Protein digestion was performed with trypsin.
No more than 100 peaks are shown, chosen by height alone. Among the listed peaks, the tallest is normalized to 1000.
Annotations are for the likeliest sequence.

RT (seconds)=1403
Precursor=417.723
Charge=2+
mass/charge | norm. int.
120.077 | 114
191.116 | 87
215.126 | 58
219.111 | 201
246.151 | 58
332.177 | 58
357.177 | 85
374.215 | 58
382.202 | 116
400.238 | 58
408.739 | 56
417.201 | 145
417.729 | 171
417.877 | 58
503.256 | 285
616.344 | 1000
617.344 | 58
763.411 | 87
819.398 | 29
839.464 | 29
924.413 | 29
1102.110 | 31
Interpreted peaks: 246.151 = y2, 374.215 = y3, 503.256 = y4, 616.344 = y5, 763.411 = y6, 382.202 = y6^2, 219.111 = b2, 357.177 = y3-NH3, 191.116 = a2, 417.729 = p^2, 617.344 = y5+i
Interpretation: AFLEQAR, near certain, 99%
PTMs: none
Elemental formula: C37H59N11O11
Calculated mass: 833.4396 Da
Cleavages seen: 5 of 6
Order not shown by the fragments: A6-R7